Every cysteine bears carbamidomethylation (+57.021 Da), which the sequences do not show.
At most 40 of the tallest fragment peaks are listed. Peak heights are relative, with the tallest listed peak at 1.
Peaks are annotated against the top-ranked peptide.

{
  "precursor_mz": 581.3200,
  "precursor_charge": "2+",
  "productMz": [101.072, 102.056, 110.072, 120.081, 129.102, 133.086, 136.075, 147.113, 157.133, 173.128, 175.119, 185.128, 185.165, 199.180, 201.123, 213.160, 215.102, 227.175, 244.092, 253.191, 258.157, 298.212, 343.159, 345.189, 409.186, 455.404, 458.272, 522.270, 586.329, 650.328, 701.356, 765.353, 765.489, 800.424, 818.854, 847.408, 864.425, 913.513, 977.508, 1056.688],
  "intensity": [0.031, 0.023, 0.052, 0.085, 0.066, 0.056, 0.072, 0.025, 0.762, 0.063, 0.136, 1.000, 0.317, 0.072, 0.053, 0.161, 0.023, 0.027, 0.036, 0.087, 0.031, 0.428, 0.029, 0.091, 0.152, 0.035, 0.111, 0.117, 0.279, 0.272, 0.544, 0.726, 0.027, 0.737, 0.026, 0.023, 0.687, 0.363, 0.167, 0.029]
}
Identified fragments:
y1 +R: 175.119
y3 +SM[Oxidation]: 409.186
y4 +L: 522.270
y5 +Q: 650.328
y6 +D: 765.353
y7 +V: 864.425
y8 +I: 977.508
b2 +AL: 185.128
b3 +I: 298.212
y2-CH4SO: 258.157
y3-CH4SO: 345.189
y4-CH4SO: 458.272
y5-CH4SO: 586.329
y6-CH4SO: 701.356
y7-CH4SO: 800.424
y8-CH4SO: 913.513
a2: 157.133
LS-CO internal: 173.128
IV-CO internal: 185.165
LI-CO internal: 199.180
LS internal: 201.123
IV internal: 213.160
VD internal: 215.102
LI internal: 227.175
DQ internal: 244.092
VDQ internal: 343.159
imm. Q: 101.072
Peptide: ALIVDQLSM[Oxidation]R [firm, 99%]
Molecular formula: C49H88N14O16S
Intensity explained: 92%
Backbone bonds with an ion: 7 of 9
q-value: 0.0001
Protein match: Syntaxin-binding protein 1 (stxbp1a, A0A0R4IQM9)
Location: 30-39
Neutral mass: 1160.625 Da

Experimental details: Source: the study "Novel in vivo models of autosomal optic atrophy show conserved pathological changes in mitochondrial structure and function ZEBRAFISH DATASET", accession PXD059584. This one is from Danio rerio. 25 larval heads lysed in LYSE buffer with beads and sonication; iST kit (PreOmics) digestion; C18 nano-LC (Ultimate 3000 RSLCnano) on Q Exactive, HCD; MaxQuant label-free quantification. Proteins were digested with trypsin. Acquisition was done on Q Exactive. These are deconvoluted peaks, so an ion of higher charge, the precursor included, can appear at its 1+ m/z.